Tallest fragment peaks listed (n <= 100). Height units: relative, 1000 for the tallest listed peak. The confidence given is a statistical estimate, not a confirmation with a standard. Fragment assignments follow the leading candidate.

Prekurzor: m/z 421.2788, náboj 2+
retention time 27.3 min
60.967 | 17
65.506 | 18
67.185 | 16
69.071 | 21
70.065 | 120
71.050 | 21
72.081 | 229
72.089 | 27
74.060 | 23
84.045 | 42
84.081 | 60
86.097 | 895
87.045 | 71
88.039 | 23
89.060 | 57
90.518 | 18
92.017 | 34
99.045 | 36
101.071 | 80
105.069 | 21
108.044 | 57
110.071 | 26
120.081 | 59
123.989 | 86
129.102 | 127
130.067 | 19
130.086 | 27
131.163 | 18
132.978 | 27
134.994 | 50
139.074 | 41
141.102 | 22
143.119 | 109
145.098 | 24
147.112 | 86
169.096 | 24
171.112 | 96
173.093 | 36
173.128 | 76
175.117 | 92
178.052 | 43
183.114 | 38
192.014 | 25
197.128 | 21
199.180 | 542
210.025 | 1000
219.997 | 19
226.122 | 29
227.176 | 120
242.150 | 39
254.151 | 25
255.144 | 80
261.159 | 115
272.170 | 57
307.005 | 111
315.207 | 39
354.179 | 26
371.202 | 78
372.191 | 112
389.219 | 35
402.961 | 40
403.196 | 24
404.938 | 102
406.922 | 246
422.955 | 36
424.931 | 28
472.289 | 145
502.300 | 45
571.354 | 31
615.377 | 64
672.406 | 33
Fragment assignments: 84.045 is Q-NH3 immonium, 84.081 is K-NH3 immonium, 86.097 is L/I immonium, 101.071 is Q immonium, 129.102 is y1-H2O, 130.086 is y1-NH3, 147.112 is y1, 199.180 is a2, 227.176 is b2, 261.159 is y2, 372.191 is y3-NH3, 389.219 is y3, 502.300 is y4, 615.377 is y5
Proposed peptides: {"LILLQNK": "95%"}
Modifications: none
Monoisotopic mass: 840.5433 Da
Precursor error: -0.3 ppm
Bond coverage: 5 of 6
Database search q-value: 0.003
Neutral mass: 840.543 Da
Order not fixed by the main ion series: none

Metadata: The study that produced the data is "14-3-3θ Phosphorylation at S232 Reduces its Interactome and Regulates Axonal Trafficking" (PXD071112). Source organism: Mus musculus. Proteins were subjected to digestion with trypsin. MS/MS on LTQ Orbitrap Velos, fragmentation by HCD.